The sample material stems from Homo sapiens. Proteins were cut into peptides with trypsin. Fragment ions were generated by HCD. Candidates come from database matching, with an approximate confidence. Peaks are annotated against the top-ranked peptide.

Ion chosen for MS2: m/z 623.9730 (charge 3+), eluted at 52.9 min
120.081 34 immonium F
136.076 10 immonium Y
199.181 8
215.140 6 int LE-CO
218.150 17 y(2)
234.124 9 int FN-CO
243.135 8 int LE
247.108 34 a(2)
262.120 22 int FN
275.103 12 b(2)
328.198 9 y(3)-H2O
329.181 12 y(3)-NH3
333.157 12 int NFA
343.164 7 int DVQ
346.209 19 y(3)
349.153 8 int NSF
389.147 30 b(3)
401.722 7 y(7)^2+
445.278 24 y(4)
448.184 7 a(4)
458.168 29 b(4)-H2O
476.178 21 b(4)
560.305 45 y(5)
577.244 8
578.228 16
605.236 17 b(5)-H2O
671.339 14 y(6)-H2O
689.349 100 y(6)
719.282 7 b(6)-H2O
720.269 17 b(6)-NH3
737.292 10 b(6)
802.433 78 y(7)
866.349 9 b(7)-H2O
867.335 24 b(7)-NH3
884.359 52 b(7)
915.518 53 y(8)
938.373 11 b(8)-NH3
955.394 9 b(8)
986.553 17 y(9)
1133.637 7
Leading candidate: (pyro)-QYNSFNFALLEDVQAK 0.99
PTMs: cyclisation to pyroglutamate on the N-terminus
Formula: C86H124N20O27
Precursor error: +1.4 ppm
Bonds covered: 12 of 15
Observed mass: 1868.897 Da